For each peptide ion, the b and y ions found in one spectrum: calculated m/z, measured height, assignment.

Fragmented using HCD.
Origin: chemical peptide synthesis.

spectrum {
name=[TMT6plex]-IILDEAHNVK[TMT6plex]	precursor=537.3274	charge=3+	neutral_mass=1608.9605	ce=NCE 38
ProductMz	Intensity %	assignment
343.254	29.0	b1
363.727	45.0	y4++
376.276	74.0	y1
399.245	8.0	y5++
456.338	30.0	b2
463.766	4.0	y6++
475.344	60.0	y2
511.298	17.0	b7++
521.280	2.0	y7++
568.319	18.0	b8++
569.422	18.0	b3
577.822	2.0	y8++
589.387	100.0	y3
617.853	2.0	b9++
634.364	3.0	y9++
684.449	66.0	b4
726.446	12.0	y4
797.483	3.0	y5
813.492	57.0	b5
884.529	47.0	b6
1041.553	1.0	y7
}

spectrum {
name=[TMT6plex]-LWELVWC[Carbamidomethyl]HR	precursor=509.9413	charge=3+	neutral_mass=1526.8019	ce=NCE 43
ProductMz	Intensity %	assignment
156.593	2.0	y2++
175.119	46.0	y1
236.608	2.0	y3++
312.178	20.0	y2
329.648	4.0	y4++
343.254	65.0	b1
472.209	42.0	y3
529.334	49.0	b2
658.288	41.0	y4
658.376	100.0	b3
757.356	16.0	y5
771.460	24.0	b4
870.440	2.0	y6
}

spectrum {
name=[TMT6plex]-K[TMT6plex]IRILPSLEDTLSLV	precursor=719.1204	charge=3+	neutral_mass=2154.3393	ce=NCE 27
ProductMz	Intensity %	assignment
118.086	2.9	y1
231.170	41.2	y2
318.202	11.8	y3
541.894	5.9	b5++
690.479	8.8	b8++
755.000	17.7	b9++
812.514	38.2	b10++
863.037	85.3	b11++
919.579	67.6	b12++
963.095	100.0	b13++
1019.637	11.8	b14++
}

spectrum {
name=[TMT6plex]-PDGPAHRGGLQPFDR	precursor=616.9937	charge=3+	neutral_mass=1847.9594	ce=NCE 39
ProductMz	Intensity %	assignment
175.119	100.0	y1
290.146	6.0	y2
402.714	3.0	b6++
437.214	3.0	y3
442.250	49.0	b2
445.230	2.0	y8++
480.764	2.0	b7++
499.271	25.0	b3
523.281	2.0	y9++
534.267	22.0	y4
537.786	7.0	b9++
591.810	2.0	y10++
594.328	11.0	b10++
596.324	7.0	b4
658.357	10.0	b11++
662.326	3.0	y5
667.361	24.0	b5
675.855	3.0	y12++
704.366	37.0	y13++
775.410	3.0	y6
780.418	2.0	b13++
804.420	6.0	b6
832.431	6.0	y7
837.931	5.0	b14++
889.453	34.0	y8
1074.564	2.0	b9
}

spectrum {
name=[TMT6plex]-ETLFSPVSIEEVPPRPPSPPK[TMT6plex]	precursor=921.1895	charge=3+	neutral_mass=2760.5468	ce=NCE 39
ProductMz	Intensity %	assignment
285.694	2.0	y3++
359.213	61.0	b1
376.276	24.0	y1
426.263	15.0	y6++
460.260	61.0	b2
473.328	16.0	y2
504.314	4.0	y7++
552.840	4.0	y8++
570.381	47.0	y3
573.345	70.0	b3
601.366	83.0	y9++
650.901	41.0	y10++
657.413	13.0	y4
715.422	14.0	y11++
720.413	74.0	b4
754.466	6.0	y5
779.943	9.0	y12++
807.445	92.0	b5
836.485	7.0	y13++
851.519	52.0	y6
880.001	13.0	y14++
904.498	3.0	b6
929.535	3.0	y15++
956.025	9.0	b15++
978.062	29.0	y16++
1003.566	24.0	b7
1004.551	8.0	b16++
1007.620	4.0	y7
1021.578	17.0	y17++
1090.598	19.0	b8
1095.112	9.0	y18++
1096.594	4.0	b18++
1104.673	15.0	y8
1151.654	2.0	y19++
1201.725	100.0	y9
1300.794	12.0	y10
1332.725	10.0	b10
1429.836	7.0	y11
1461.767	13.0	b11
1558.879	9.0	y12
1560.836	9.0	b12
1671.963	3.0	y13
1758.995	4.0	y14
1955.116	2.0	y16
}

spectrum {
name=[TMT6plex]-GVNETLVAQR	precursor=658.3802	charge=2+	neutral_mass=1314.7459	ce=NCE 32
ProductMz	Intensity %	assignment
175.119	87.0	y1
287.192	27.0	b1
303.178	9.0	y2
374.215	16.0	y3
386.260	29.0	b2
473.283	11.0	y4
500.303	17.0	b3
586.367	11.0	y5
629.346	43.0	b4
687.415	45.0	y6
730.393	51.0	b5
816.457	15.0	y7
843.477	100.0	b6
930.500	42.0	y8
942.546	85.0	b7
1013.583	50.0	b8
1029.569	17.0	y9
1141.641	40.0	b9
}

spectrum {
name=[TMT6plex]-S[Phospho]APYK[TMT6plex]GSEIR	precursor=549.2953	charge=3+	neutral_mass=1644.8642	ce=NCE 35
ProductMz	Intensity %	assignment
175.119	38.0	y1
288.203	100.0	y2
397.169	17.0	b1
459.782	4.0	y6++
468.206	4.0	b2
504.278	2.0	y4
541.314	3.0	y7++
543.293	47.0	b5++
561.299	5.0	y5
571.804	6.0	b6++
589.840	39.0	y8++
615.320	3.0	b7++
625.359	33.0	y9++
679.841	40.0	b8++
736.384	8.0	b9++
}

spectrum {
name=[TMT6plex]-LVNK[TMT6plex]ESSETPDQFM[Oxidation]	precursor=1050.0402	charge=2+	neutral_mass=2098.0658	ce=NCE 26
ProductMz	Intensity %	assignment
166.053	3.0	y1
313.122	11.0	y2
343.254	6.0	b1
441.180	6.0	y3
442.323	9.0	b2
556.207	1.0	y4
556.366	3.0	b3
608.869	2.0	b7++
653.260	53.0	y5
673.390	11.0	b8++
723.914	25.0	b9++
754.308	14.0	y6
829.954	100.0	b11++
883.350	2.0	y7
893.983	60.0	b12++
913.624	3.0	b4
967.517	85.0	b13++
970.382	1.0	y8
1042.666	4.0	b5
1057.414	3.0	y9
1129.698	4.0	b6
1216.730	3.0	b7
1345.773	8.0	b8
1446.820	16.0	b9
}

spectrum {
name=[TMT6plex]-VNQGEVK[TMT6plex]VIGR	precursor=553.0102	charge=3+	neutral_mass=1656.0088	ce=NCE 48
ProductMz	Intensity %	assignment
175.119	100.0	y1
232.140	38.0	y2
329.239	66.0	b1
345.224	28.0	y3
443.282	61.0	b2
444.293	43.0	y4
450.813	11.0	y6++
543.845	6.0	y8++
571.340	22.0	b3
607.369	34.0	b7++
607.875	53.0	y9++
628.362	28.0	b4
656.903	10.0	b8++
664.896	10.0	y10++
757.404	52.0	b5
801.551	5.0	y5
856.473	20.0	b6
1086.683	7.0	y8
1328.785	8.0	y10
}

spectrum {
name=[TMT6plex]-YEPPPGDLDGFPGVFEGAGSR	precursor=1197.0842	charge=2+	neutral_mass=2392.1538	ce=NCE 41
ProductMz	Intensity %	assignment
175.119	18.0	y1
262.151	4.0	y2
319.172	5.0	y3
390.210	6.0	y4
393.234	100.0	b1
447.231	58.0	y5
488.746	2.0	y10++
522.276	89.0	b2
576.274	8.0	y6
619.329	28.0	b3
716.382	2.0	b4
723.342	10.0	y7
822.410	4.0	y8
870.456	1.0	b6
879.432	5.0	y9
887.923	7.0	y18++
976.485	48.0	y10
985.483	5.0	b7
1123.553	5.0	y11
1180.575	82.0	y12
1213.594	1.0	b9
1270.615	1.0	b10
1295.601	6.0	y13
1408.686	17.0	y14
1523.713	2.0	y15
1580.734	3.0	y16
1677.787	6.0	y17
1774.839	2.0	y18
1871.892	2.0	y19
}